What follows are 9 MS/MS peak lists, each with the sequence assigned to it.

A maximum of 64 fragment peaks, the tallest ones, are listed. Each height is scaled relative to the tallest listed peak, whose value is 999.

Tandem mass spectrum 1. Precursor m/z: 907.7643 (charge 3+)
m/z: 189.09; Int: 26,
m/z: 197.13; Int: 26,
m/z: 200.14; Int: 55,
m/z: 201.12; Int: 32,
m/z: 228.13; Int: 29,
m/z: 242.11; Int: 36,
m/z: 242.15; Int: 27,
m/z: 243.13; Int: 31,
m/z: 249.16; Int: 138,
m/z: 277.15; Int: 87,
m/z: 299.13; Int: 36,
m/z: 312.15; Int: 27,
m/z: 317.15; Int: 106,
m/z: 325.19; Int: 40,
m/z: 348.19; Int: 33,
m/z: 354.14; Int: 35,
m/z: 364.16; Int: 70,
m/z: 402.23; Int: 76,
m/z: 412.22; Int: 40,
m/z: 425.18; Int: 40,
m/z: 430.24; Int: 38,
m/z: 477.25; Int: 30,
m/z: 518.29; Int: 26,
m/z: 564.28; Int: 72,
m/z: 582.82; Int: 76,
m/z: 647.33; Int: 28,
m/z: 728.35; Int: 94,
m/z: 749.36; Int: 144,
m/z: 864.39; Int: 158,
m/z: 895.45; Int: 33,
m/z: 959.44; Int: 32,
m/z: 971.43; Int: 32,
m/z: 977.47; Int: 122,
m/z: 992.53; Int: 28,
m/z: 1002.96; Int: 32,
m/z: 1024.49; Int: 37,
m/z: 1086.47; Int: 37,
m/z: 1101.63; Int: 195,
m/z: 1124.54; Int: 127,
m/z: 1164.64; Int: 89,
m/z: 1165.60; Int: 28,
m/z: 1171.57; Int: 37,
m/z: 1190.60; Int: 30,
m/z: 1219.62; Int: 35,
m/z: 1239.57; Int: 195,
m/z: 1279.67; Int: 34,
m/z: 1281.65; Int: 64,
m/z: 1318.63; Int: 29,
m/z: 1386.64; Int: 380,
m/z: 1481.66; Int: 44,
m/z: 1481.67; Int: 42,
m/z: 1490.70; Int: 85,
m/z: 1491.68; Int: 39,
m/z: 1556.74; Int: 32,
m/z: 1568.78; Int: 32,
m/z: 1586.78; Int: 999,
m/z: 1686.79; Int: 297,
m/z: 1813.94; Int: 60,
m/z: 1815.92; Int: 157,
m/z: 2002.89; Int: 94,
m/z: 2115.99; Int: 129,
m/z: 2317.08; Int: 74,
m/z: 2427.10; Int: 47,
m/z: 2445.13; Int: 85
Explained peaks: 728.35 is y(5), 971.43 is y(7), 1086.47 is y(8), 1490.70 is y(11), 1686.79 is y(13), 2002.89 is y(16), 2115.99 is y(17), 2445.13 is y(20), 277.15 is b(2), 2427.10 is y(20)-H2O, 249.16 is a(2), 312.15 is internal DPV
ID: YLESLLSNDPVFEKDQDWFYGR
Certainty: 0.90
Could also be: n/a
Calculated monoisotopic mass: 2720.2758 Da
Cleavages seen: 8 of 21
Protein: Acyl-coenzyme A oxidase (NEMVEDRAFT_v1g235541, A7SJ50)
Species: Nematostella vectensis

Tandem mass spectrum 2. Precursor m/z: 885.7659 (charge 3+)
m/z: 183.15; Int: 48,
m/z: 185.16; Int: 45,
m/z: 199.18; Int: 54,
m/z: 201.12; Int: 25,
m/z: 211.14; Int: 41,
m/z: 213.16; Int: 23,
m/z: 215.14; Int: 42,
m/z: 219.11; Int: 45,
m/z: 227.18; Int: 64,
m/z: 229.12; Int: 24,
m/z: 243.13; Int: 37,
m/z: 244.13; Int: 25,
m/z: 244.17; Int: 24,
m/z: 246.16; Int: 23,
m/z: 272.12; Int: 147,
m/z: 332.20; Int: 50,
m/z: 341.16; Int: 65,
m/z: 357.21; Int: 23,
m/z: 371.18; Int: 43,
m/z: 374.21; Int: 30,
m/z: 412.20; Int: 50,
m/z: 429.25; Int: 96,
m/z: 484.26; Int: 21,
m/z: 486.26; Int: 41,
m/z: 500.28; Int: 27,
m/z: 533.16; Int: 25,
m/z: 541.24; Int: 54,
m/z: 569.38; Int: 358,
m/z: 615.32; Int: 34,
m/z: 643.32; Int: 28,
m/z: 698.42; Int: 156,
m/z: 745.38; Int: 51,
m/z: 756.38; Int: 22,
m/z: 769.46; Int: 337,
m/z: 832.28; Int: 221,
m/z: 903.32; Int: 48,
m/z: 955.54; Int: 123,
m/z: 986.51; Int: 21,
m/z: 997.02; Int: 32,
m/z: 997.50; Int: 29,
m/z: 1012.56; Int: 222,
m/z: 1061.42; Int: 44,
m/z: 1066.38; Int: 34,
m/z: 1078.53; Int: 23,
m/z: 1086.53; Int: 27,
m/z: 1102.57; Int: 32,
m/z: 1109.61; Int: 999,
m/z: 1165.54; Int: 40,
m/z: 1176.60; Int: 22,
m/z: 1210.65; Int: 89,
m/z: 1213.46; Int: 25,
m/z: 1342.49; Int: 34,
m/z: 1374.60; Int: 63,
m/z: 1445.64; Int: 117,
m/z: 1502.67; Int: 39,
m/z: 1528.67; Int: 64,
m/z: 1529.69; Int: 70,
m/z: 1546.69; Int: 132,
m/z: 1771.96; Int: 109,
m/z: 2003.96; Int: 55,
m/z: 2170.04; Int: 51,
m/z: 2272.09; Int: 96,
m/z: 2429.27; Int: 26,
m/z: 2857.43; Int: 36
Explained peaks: 246.16 is y(2), 569.38 is y(5), 698.42 is y(6), 769.46 is y(7), 955.54 is y(8), 1012.56 is y(9), 1109.61 is y(10), 1210.65 is y(11), 2170.04 is y(19), 272.12 is b(3), 486.26 is b(5), 1374.60 is b(12), 1445.64 is b(13), 1546.69 is b(14), 615.32 is b(6)-H2O, 1528.67 is b(14)-H2O, 244.13 is a(3), 183.15 is internal PL-CO, 185.16 is internal VL-CO, 199.18 is internal LL-CO, 201.12 is internal LD-CO, 211.14 is internal PL, 213.16 is internal VL, 215.14 is internal LT, 227.18 is internal LL, 229.12 is internal LD, 341.16 is internal PGW, 412.20 is internal PGWA, 541.24 is internal PGWAE
ID: GDVLTFLDSHC[Carbamidomethyl]EATPGWAEPLLAR
Certainty: 0.90
Could also be: n/a
Calculated monoisotopic mass: 2654.2799 Da
Cleavages seen: 11 of 23
Protein: Polypeptide N-acetylgalactosaminyltransferase (NEMVEDRAFT_v1g91041, A7RRV7)
Species: Nematostella vectensis

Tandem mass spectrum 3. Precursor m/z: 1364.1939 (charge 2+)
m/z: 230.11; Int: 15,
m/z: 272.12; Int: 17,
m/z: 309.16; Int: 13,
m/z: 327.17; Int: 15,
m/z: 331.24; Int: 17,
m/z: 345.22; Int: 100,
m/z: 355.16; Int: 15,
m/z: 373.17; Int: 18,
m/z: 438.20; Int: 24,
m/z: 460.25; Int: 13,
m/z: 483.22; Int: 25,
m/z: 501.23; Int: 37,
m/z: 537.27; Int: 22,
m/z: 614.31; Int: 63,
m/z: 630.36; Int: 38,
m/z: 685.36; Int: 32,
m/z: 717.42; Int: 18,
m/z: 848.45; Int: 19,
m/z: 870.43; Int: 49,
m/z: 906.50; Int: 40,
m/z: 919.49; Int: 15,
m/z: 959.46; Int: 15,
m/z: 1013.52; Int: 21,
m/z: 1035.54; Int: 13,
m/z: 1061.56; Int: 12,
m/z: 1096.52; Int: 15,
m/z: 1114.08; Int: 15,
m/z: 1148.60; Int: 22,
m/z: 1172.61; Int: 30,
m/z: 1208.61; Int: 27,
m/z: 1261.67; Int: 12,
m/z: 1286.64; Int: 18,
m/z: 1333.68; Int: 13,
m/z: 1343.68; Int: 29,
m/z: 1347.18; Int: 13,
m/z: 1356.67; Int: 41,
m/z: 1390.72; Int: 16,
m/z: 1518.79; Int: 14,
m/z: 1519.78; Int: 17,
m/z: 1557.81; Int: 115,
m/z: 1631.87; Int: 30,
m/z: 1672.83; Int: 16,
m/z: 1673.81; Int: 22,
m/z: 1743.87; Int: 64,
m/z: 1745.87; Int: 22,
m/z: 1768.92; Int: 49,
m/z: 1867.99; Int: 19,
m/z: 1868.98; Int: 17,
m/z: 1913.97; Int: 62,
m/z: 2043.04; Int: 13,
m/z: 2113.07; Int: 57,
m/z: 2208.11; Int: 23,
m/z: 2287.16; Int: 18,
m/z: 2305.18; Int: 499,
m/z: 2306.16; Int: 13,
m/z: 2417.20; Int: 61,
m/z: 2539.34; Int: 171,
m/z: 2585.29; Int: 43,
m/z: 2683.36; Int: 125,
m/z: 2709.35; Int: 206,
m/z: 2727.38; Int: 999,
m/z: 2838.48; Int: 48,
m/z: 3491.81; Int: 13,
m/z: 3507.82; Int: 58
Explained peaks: 331.24 is y(3), 717.42 is y(7), 848.45 is y(8), 919.49 is y(9), 1061.56 is y(11), 1148.60 is y(12), 1261.67 is y(13), 1390.72 is y(14), 1518.79 is y(15), 1631.87 is y(16), 1768.92 is y(17), 1867.99 is y(18), 2208.11 is y(21), 2305.18 is y(22), 959.46 is b(8), 1096.52 is b(9), 2287.16 is y(22)-H2O, 1208.61 is y(23)-NH3(2+), 2727.38 is p, 230.11 is internal SAA, 438.20 is internal PPQD, 537.27 is internal PPQDV
ID: FFQPPQDVHLQELSAAAMSGLEALK
Certainty: 0.99
Could also be: n/a
Calculated monoisotopic mass: 2726.3738 Da
Cleavages seen: 14 of 24
Protein: Tudor domain-containing protein (NEMVEDRAFT_v1g246510, A7SP53)
Species: Nematostella vectensis

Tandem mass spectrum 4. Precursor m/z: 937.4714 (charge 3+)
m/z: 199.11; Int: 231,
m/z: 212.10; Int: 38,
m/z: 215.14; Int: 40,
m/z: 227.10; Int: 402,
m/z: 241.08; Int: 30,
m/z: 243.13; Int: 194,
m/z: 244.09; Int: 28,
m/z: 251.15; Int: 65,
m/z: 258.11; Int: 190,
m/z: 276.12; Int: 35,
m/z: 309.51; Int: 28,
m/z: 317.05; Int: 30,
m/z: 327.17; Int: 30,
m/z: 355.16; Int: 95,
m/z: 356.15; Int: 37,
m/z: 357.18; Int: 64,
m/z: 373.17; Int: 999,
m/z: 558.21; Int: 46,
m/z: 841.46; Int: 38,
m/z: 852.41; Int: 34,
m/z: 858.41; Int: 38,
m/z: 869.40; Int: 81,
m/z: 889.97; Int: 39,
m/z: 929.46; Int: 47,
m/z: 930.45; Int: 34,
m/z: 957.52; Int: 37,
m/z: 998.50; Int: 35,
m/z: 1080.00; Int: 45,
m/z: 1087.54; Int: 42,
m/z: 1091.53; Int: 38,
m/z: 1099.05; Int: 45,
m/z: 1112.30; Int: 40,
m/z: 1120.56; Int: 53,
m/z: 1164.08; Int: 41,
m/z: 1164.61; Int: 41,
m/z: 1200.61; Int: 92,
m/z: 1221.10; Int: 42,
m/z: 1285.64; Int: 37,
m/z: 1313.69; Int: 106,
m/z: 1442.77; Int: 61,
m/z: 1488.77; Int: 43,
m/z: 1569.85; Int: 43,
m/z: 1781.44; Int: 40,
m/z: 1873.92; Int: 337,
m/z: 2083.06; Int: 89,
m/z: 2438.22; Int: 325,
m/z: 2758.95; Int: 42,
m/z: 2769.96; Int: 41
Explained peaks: 276.12 is y(2), 373.17 is y(3), 243.13 is b(2), 357.18 is b(3), 1087.54 is b(9), 1200.61 is b(10), 1313.69 is b(11), 1569.85 is b(13), 2438.22 is b(22), 258.11 is y(2)-H2O, 355.16 is y(3)-H2O, 356.15 is y(3)-NH3, 215.14 is a(2), 199.11 is internal PE-CO, 212.10 is internal NP, 227.10 is internal PE, 244.09 is internal EN, 251.15 is internal HL
ID: IENPAYYVHLIQKPLTADGDAQPEQ
Certainty: 0.90
Could also be: n/a
Calculated monoisotopic mass: 2809.3923 Da
Cleavages seen: 8 of 24
Protein: Glycine N-methyltransferase (NEMVEDRAFT_v1g173936, A7SSQ7)
Species: Nematostella vectensis

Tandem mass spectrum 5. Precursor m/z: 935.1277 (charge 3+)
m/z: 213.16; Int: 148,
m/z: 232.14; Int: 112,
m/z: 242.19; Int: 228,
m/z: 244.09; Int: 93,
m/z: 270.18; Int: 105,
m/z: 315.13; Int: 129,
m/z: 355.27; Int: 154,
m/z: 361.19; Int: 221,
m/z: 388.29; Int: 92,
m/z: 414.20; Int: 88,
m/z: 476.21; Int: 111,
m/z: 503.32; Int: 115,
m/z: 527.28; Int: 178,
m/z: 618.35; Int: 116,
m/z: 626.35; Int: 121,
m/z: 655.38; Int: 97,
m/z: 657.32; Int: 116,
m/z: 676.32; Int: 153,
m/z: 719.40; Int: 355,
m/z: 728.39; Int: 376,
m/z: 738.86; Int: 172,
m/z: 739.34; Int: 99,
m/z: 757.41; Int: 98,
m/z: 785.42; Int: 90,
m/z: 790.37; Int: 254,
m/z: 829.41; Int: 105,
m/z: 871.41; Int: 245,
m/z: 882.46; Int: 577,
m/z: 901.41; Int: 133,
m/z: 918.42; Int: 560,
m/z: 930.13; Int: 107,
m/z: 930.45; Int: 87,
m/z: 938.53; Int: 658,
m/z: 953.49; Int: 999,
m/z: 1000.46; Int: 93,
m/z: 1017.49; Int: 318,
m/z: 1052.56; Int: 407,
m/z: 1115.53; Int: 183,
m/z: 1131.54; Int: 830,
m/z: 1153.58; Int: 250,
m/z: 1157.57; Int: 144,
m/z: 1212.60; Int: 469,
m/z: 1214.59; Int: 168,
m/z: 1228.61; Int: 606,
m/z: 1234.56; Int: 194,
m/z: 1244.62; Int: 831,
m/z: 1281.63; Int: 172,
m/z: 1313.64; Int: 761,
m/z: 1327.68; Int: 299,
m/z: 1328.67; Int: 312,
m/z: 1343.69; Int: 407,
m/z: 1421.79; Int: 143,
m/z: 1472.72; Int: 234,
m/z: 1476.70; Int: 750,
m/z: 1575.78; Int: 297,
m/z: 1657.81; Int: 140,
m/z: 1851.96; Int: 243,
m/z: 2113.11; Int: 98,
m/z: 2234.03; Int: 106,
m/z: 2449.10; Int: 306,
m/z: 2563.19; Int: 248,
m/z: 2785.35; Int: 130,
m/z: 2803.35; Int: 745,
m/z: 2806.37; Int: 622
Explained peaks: 388.29 is y(3), 503.32 is y(4), 618.35 is y(5), 719.40 is y(6), 882.46 is y(7), 953.49 is y(8), 1052.56 is y(9), 1212.60 is y(10), 1313.64 is y(11), 657.32 is y(11)(2+), 1476.70 is y(12), 738.86 is y(12)(2+), 1575.78 is y(13), 2449.10 is y(22), 242.19 is b(2), 355.27 is b(3), 757.41 is b(7), 1157.57 is b(11), 1228.61 is b(12), 1327.68 is b(13), 1472.72 is b(14)-H2O, 2803.35 is p, 244.09 is internal DGA
ID: LKLSEADIDDGAVYTC[Carbamidomethyl]VAYTDDKLK
Certainty: 0.99
Could also be: n/a
Calculated monoisotopic mass: 2802.3633 Da
Cleavages seen: 15 of 24
Protein: Neuroglian (NEMVEDRAFT_v1g240518, A7RT95)
Species: Nematostella vectensis

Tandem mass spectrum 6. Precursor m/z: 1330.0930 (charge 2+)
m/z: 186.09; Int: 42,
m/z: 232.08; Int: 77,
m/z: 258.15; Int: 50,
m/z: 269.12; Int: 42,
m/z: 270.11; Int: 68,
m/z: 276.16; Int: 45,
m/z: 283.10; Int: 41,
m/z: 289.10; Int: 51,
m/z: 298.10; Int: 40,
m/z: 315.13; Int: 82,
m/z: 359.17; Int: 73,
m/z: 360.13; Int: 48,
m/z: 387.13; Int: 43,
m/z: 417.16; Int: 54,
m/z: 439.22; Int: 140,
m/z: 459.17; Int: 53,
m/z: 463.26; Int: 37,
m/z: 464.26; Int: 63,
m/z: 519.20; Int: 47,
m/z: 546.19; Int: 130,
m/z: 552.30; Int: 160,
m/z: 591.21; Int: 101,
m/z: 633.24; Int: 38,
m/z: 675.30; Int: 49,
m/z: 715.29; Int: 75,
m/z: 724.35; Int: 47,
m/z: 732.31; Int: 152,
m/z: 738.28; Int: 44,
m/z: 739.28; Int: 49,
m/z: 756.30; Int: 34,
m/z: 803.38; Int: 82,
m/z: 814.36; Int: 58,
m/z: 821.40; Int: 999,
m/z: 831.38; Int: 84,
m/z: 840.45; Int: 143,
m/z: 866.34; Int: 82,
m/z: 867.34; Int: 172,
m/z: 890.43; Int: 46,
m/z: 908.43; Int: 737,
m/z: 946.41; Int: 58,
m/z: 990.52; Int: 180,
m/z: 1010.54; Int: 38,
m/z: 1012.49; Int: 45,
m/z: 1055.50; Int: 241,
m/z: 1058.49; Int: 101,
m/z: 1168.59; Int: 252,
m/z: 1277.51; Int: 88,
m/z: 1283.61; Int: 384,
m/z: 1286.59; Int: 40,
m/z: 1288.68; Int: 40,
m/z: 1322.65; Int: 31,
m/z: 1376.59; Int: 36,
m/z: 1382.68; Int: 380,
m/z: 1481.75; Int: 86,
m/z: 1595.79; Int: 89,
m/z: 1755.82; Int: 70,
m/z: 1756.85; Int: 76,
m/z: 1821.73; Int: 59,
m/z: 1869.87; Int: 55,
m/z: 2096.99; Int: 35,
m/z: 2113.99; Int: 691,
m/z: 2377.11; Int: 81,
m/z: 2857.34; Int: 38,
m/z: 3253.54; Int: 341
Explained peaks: 276.16 is y(2), 439.22 is y(3), 552.30 is y(4), 724.35 is y(6), 821.40 is y(7), 908.43 is y(8), 1055.50 is y(9), 1168.59 is y(10), 1283.61 is y(11), 1382.68 is y(12), 1481.75 is y(13), 1595.79 is y(14), 1755.82 is y(15), 1869.87 is y(16), 2113.99 is y(18), 232.08 is b(2), 360.13 is b(3), 417.16 is b(4), 546.19 is b(5), 1277.51 is b(11), 1376.59 is b(12), 258.15 is y(2)-H2O, 803.38 is y(7)-H2O, 890.43 is y(8)-H2O, 2096.99 is y(18)-NH3, 1821.73 is b(16)-NH3, 186.09 is internal QG, 270.11 is internal PGD, 289.10 is internal C[Carbamidomethyl]Q, 315.13 is internal QGE, 359.17 is internal PFN, 519.20 is internal PFNC[Carbamidomethyl], 633.24 is internal PFNC[Carbamidomethyl]N, 675.30 is internal PGDLYE, 732.31 is internal PFNC[Carbamidomethyl]NV
ID: AC[Carbamidomethyl]QGEPFNC[Carbamidomethyl]NVVDLFSPGDLYEK
Certainty: 0.99
Could also be: n/a
Calculated monoisotopic mass: 2658.1730 Da
Cleavages seen: 18 of 22
Protein: Calponin-homology (CH) domain-containing protein (NEMVEDRAFT_v1g239764, A7RPE5)
Species: Nematostella vectensis

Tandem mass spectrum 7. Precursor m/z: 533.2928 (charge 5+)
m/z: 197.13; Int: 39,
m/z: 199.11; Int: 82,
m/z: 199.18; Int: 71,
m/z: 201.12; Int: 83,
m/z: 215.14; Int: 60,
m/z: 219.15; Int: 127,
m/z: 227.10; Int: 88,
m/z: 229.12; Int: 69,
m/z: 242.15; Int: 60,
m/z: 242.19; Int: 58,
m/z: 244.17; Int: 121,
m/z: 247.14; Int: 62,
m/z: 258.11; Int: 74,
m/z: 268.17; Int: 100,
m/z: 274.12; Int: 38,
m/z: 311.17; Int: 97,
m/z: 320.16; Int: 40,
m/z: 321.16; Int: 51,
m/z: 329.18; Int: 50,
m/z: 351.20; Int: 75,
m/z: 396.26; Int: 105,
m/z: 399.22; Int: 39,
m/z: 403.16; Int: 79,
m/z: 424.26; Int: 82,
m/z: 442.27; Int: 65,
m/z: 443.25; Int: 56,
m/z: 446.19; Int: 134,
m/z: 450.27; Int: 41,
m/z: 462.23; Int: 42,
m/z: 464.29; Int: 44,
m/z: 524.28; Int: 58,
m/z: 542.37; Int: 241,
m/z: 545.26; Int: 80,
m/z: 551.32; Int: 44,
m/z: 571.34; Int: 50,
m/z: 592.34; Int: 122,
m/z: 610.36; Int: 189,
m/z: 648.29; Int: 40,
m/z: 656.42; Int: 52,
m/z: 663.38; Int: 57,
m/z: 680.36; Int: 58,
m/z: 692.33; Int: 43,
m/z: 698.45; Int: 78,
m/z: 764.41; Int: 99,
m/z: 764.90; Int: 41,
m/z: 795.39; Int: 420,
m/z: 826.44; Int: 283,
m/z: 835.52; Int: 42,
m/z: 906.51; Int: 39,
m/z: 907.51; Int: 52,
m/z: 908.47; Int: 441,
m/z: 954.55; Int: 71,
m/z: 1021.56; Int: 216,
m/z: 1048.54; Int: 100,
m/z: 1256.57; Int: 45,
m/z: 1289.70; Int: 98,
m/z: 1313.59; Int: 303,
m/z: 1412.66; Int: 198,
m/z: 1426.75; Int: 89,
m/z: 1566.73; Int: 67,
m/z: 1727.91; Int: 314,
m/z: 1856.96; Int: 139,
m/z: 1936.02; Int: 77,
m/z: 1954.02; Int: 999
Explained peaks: 542.37 is y(5), 698.45 is y(7), 835.52 is y(8), 1289.70 is y(12), 1426.75 is y(13), 764.41 is y(14)(2+), 1727.91 is y(16), 1856.96 is y(17), 1954.02 is y(18), 242.15 is b(2), 329.18 is b(3), 442.27 is b(4), 610.36 is b(6), 1936.02 is y(18)-H2O, 311.17 is b(3)-H2O, 424.26 is b(4)-H2O, 592.34 is b(6)-H2O, 268.17 is internal PAV, 396.26 is internal PGLK
ID: LQSLPAVPESLTHYGSFHGVPGLKK
Certainty: 0.99
Could also be: n/a
Calculated monoisotopic mass: 2661.4279 Da
Cleavages seen: 13 of 24
Protein: Aminotransferase class I/classII large domain-containing protein (NEMVEDRAFT_v1g242756, A7S4A4)
Species: Nematostella vectensis

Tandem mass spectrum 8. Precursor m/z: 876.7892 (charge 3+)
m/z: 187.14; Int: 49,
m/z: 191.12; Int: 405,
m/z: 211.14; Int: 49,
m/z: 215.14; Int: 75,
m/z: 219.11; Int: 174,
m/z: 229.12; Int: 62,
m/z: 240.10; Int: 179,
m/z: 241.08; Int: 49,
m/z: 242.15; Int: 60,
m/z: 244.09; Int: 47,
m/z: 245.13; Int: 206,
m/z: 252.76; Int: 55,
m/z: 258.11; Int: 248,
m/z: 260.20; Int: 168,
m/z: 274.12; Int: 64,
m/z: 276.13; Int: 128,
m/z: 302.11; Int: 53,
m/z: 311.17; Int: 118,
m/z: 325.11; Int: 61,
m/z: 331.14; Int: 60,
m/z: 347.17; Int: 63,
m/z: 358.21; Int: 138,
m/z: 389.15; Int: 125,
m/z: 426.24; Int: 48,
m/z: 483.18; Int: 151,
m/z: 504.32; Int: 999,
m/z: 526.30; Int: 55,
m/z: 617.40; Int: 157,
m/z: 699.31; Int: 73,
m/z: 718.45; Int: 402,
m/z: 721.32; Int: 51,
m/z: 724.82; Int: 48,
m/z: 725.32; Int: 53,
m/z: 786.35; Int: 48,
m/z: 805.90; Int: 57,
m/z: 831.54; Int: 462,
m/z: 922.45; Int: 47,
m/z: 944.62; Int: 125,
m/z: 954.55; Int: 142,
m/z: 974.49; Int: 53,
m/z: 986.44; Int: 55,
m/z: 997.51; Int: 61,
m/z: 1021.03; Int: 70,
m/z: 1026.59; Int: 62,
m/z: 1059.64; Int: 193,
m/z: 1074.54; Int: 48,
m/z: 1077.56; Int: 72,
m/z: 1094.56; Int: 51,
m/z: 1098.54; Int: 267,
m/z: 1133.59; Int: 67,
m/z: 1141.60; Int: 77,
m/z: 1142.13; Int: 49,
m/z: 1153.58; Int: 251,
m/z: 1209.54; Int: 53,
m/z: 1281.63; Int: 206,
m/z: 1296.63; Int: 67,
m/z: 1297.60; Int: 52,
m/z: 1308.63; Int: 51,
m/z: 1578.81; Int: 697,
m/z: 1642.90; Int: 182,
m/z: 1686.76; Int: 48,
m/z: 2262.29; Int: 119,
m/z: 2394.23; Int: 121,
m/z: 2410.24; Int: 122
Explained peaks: 260.20 is y(2), 504.32 is y(4), 617.40 is y(5), 718.45 is y(6), 831.54 is y(7), 944.62 is y(8), 1059.64 is y(9), 1642.90 is y(14), 1141.60 is y(19)(2+), 2410.24 is y(20), 219.11 is b(2), 347.17 is b(3), 986.44 is b(8), 191.12 is a(2), 187.14 is internal LT-CO, 211.14 is internal LP, 215.14 is internal LT, 229.12 is internal DI, 240.10 is internal QE-H2O, 245.13 is internal PF, 258.11 is internal QE, 274.12 is internal SW, 276.13 is internal FQ, 302.11 is internal WD, 311.17 is internal PNV, 358.21 is internal LPF, 389.15 is internal SWD, 699.31 is internal PNVSWD
ID: AFQELMEHPNVSWDILTLPFIK
Certainty: 0.99
Could also be: n/a
Calculated monoisotopic mass: 2627.3458 Da
Cleavages seen: 10 of 21
Protein: ELMO domain-containing protein (NEMVEDRAFT_v1g171873, A7SLG8)
Species: Nematostella vectensis

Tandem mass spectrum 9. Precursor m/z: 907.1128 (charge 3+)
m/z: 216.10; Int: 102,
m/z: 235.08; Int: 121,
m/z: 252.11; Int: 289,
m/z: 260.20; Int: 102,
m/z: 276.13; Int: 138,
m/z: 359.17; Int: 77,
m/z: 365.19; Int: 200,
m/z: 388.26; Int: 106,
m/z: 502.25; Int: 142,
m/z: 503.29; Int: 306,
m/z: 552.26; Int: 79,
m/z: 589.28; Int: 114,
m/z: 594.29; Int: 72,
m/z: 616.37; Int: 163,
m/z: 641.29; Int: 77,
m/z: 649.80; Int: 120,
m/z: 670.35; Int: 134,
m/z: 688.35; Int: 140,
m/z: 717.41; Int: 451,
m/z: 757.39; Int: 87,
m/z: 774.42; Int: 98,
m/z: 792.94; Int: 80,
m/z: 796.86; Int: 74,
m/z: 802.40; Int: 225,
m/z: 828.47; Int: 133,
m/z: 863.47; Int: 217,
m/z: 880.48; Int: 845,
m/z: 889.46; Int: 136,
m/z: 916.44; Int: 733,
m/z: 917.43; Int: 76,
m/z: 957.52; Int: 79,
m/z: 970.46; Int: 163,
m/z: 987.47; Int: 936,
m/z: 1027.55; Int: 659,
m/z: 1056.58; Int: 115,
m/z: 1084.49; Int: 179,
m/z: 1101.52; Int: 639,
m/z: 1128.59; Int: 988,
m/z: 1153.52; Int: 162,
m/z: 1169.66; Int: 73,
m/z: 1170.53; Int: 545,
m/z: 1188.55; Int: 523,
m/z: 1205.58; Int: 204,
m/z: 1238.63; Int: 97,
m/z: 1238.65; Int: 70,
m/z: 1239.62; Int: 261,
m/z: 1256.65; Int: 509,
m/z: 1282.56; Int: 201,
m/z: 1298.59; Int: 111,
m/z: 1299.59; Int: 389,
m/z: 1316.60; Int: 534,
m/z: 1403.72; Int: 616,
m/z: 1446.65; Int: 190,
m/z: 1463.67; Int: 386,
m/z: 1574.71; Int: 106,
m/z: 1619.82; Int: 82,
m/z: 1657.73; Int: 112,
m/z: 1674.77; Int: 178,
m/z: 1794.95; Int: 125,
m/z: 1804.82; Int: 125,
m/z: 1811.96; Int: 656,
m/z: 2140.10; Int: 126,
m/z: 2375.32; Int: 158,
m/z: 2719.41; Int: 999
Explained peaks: 260.20 is y(2), 388.26 is y(3), 503.29 is y(4), 616.37 is y(5), 717.41 is y(6), 880.48 is y(7), 1027.55 is y(8), 1128.59 is y(9), 1256.65 is y(10), 1403.72 is y(11), 252.11 is b(2), 365.19 is b(3), 502.25 is b(4), 589.28 is b(5), 688.35 is b(6), 802.40 is b(7), 916.44 is b(8), 987.47 is b(9), 1101.52 is b(10), 1188.55 is b(11), 1316.60 is b(12), 1463.67 is b(13), 1238.65 is y(10)-H2O, 1239.62 is y(10)-NH3, 757.39 is y(12)-H2O(2+), 235.08 is b(2)-NH3, 670.35 is b(6)-H2O, 970.46 is b(9)-NH3, 1084.49 is b(10)-NH3, 1170.53 is b(11)-H2O, 1298.59 is b(12)-H2O, 1299.59 is b(12)-NH3, 649.80 is b(12)-H2O(2+), 1446.65 is b(13)-NH3, 1574.71 is b(14)-NH3, 1674.77 is b(15)-H2O, 216.10 is internal SQ, 276.13 is internal QF
ID: NHLHSVNNANSQFQTFYTLDQIK
Certainty: 0.99
Could also be: n/a
Calculated monoisotopic mass: 2718.3150 Da
Cleavages seen: 20 of 22
Protein: Sterol carrier protein 2 (NEMVEDRAFT_v1g207642, A7S6P2)
Species: Nematostella vectensis

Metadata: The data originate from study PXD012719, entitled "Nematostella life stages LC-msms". The sample originates from Nematostella vectensis. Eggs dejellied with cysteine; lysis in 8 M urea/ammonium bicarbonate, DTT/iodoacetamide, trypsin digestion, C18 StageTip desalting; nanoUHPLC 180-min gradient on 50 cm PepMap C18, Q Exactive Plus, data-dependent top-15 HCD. The peptides result from digestion with trypsin. Multiply charged fragments may be listed at their singly charged m/z, since the data were charge-deconvoluted.